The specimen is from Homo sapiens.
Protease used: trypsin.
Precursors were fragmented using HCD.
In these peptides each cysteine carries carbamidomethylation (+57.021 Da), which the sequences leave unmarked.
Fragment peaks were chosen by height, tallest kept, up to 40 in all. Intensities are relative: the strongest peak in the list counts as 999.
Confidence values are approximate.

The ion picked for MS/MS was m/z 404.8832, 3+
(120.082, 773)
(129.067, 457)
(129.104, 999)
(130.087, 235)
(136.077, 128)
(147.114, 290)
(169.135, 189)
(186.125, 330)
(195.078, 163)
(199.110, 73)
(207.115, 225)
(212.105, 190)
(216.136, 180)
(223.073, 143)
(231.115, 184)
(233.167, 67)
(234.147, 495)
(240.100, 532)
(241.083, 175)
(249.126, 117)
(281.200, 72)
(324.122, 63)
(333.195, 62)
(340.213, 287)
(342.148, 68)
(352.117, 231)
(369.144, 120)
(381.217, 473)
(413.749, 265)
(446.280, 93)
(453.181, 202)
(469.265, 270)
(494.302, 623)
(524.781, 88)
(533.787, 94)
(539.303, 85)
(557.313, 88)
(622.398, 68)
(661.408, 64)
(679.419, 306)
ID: EQEFGKLFSK
How sure: almost certain, 99%
Modifications: none
Molecular formula: C56H85N13O17
Error: +7.5 ppm
Protein match: Protein MEMO1 (MEMO1, Q9Y316)
Residues: 166-175
Organism: Homo sapiens
What each peak is: y1 147.114, y2 234.147, y3 381.217, y4 494.302, y5 622.398, y6 679.419, y6++ 340.213, y7++ 413.749, y1-H2O 129.104, y1-NH3 130.087, y2-H2O 216.136, y6-H2O 661.408, y8-H2O++ 469.265, y9-NH3++ 533.787, b2-H2O 240.100, b2-NH3 241.083, b3-H2O 369.144, int GK 186.125, int FGK 333.195, int FGKL 446.280, Imm-F 120.082